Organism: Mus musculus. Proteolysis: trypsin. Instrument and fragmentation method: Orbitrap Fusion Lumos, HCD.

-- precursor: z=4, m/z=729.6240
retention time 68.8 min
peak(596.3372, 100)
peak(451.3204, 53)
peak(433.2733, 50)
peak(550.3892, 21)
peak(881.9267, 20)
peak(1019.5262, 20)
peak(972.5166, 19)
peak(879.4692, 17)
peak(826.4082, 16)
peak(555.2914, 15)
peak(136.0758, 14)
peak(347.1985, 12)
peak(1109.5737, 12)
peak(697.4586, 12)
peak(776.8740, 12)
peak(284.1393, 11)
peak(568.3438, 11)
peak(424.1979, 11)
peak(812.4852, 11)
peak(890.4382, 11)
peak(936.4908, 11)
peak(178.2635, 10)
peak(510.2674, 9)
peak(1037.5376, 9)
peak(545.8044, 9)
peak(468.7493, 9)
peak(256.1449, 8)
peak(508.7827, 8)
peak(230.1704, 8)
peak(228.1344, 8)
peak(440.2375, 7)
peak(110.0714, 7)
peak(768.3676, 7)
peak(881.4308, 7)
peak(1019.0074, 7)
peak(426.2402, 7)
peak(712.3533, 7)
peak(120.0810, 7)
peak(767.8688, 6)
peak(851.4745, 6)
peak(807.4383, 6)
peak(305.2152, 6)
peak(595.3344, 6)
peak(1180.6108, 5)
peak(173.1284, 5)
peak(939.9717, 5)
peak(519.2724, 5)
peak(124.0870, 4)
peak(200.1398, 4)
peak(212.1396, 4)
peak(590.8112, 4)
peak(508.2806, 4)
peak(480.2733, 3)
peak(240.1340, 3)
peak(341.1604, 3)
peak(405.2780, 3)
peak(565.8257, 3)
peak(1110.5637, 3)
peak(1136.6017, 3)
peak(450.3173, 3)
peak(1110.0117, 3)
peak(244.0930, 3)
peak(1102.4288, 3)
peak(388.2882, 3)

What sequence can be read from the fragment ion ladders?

For precursor m/z 729.6240 and charge 4+: neutral mass 2914.467 Da.

y ions: C-terminus first, starting mass water plus a proton (19.018):
y1 451.3204: +432.3026 = K(+304.21)
y2 550.3892: +99.0688 = V
y3 697.4586: +147.0694 = F
y4 812.4852: +115.0266 = D
y5 972.5166: +160.0314 = C(+57.02)
y6 1109.5737: +137.0571 = H
y7 1180.6108: +71.0371 = A
The last y ion falls 1734.86 short of MH+, which corresponds to an unread stretch

The b-ion series, read from the N-terminus, with a start of 1.007 (one proton):
b1 433.2733: +432.2660 = Q with the terminal +304.21
b2 596.3372: +163.0639 = Y
b4 879.4692: +283.1320 = possibly P + W (order not shown)
b5 936.4908: +57.0216 = G
b6 1037.5376: +101.0468 = T
b7 1136.6017: +99.0641 = V

From b 1136.6017, y 1180.6108 and the neutral mass: 599.27 = an unread stretch

From these steps alone: [TMTpro]-QY<283.1320>GTV<599.27>AHC[Carbamidomethyl]DFVK[TMTpro].

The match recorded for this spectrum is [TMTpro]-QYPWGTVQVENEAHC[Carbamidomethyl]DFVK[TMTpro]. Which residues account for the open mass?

The gap of 283.1320 is PW, calculated 283.132.
The gap of 599.27 is QVENE, calculated 599.255.
Whole peptide: calculated 2914.457 Da, measured 2914.467.

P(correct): 0.99
Annotated peaks: 110.0714: Imm-H, 120.0810: Imm-F, 136.0758: Imm-Y, 200.1398: internal-VQ-28, 228.1344: internal-VQ, 244.0930: internal-EN, 256.1449: internal-PW-28, 284.1393: internal-PW, 305.2152: whole tag, 341.1604: internal-PWG, 405.2780: a1, 433.2733: b1, 451.3204: y1, 550.3892: y2, 555.2914: y6^2+, 568.3438: a2, 590.8112: y7^2+, 596.3372: b2, 697.4586: y3, 712.3533: y9^2+, 767.8688: y10-18^2+, 768.3676: y10-17^2+, 776.8740: y10^2+, 812.4852: y4, 826.4082: y11^2+, 851.4745: a4, 879.4692: b4, 881.4308: y12-18^2+, 881.9267: y12-17^2+, 890.4382: y12^2+, 936.4908: b5, 939.9717: y13^2+, 972.5166: y5, 1019.0074: y15^2+, 1019.5262: b6-18, 1037.5376: b6, 1109.5737: y6, 1110.0117: b16^2+, 1136.6017: b7, 1180.6108: y7